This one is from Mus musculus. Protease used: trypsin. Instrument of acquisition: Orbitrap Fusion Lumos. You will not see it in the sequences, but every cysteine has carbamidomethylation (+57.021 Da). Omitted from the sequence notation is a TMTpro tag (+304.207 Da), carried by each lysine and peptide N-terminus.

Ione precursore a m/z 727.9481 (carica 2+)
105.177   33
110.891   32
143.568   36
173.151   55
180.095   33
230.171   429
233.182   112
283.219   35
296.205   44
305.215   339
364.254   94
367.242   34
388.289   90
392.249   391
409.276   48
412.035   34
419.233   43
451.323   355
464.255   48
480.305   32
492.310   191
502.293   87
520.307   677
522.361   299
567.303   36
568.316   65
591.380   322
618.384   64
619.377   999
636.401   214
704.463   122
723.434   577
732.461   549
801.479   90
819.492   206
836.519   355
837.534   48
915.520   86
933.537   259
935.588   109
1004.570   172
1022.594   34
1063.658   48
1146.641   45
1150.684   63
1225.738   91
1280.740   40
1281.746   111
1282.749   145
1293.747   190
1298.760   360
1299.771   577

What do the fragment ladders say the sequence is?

The precursor m/z of 727.9481 at charge 2+ translates to a neutral mass of 1453.882 Da.

The y ladder begins at 19.018 (water plus a proton) and is read from the C-terminus:
y1 451.323: +432.305 = K(+304.21)
y2 522.361: +71.038 = A
y3 636.401: +114.040 = N
y4 723.434: +87.033 = S
y5 836.519: +113.085 = L/I
y6 935.588: +99.069 = V
From the last y ion to the intact peptide (MH+): 519.30 = a mass that would fit N + T, or Q + S, after taking off the terminal +304.21

From a start of one proton (1.007), the b ions read from the N-terminal end:
b1 392.249: +391.242 = S with the terminal +304.21
b2 520.307: +128.058 = Q
b3 619.377: +99.070 = V
b4 732.461: +113.084 = L/I
b5 819.492: +87.031 = S
b6 933.537: +114.045 = N
b7 1004.570: +71.033 = A
Subtract the last b ion from the whole peptide (MH+, less water): 432.31 = K(+304.21)

Match: SQVISNAK, calculated mass 1453.875 Da. The masses do not tell L from I, so that choice is not read from the ladders.

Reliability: confident
Marked peaks: 305.215 [cleaved tag] | 364.254 [a1] | 392.249 [b1] | 451.323 [y1] | 492.310 [a2] | 502.293 [b2-18] | 520.307 [b2] | 522.361 [y2] | 591.380 [a3] | 619.377 [b3] | 636.401 [y3] | 704.463 [a4] | 723.434 [y4] | 732.461 [b4] | 801.479 [b5-18] | 819.492 [b5] | 836.519 [y5] | 915.520 [b6-18] | 933.537 [b6] | 935.588 [y6] | 1004.570 [b7]